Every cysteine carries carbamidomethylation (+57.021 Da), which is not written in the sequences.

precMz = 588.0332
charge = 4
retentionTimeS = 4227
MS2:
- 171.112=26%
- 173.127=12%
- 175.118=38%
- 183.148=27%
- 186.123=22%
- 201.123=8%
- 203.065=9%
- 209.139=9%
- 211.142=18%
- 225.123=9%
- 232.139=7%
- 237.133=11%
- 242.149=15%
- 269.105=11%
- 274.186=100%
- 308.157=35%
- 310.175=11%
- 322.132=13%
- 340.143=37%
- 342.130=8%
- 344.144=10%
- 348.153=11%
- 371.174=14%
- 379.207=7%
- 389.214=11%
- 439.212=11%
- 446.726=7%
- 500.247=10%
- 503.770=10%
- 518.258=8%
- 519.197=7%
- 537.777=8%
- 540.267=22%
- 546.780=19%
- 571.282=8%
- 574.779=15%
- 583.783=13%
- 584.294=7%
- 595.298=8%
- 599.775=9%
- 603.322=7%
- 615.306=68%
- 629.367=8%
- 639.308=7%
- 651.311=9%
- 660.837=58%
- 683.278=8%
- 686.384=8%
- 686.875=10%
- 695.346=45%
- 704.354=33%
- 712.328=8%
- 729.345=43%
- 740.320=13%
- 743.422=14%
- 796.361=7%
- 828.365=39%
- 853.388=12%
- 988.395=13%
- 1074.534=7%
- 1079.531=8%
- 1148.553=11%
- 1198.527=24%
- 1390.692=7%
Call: GLAMHVDELGKPLCPCNFYK (high, 90%)
Molecular formula: C104H161N27O29S3
Share of listed intensity explained: 17%
Bond coverage: 9 of 19
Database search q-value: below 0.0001
Source protein: ferredoxin:thioredoxin reductase (NITMOv2_4069, A0A0K2GHM2)
Observed mass: 2348.104 Da
Order not fixed by the main ion series: G1-L2, M4-E8, L9-K11, P12-L13, N17-F18, Y19-K20
Peaks accounted for: 171.112 is b2; 242.149 is b3; 310.175 is y2; 540.267 is b15+++; 571.282 is y4; 583.783 is precursor-NH3++++; 599.775 is y9++; 828.365 is y6; 853.388 is b8; 988.395 is y7; 1198.527 is y9
Probable co-eluting peptide: IQHERPMLSLDSLVNPEDVR, charge 4, m/z 587.80; its peaks: 175.118 is y1; 274.186 is y2; 379.207 is b3; 389.214 is y3; 615.306 is y5; 729.345 is y6

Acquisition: Sample organism: Nitrospira moscoviensis. Sample conditions: run type: fraction series; strain: M-1; genome: NZ_CP011801.1; material: cells; medium: NOB mineral salts medium with nitrite; setting: membrane bioreactor, steady state; extract: soluble protein fraction, high pH reversed-phase fractionated; fraction: high pH fraction 6. Peptides were generated by digestion with trypsin. Instrument used: Q Exactive.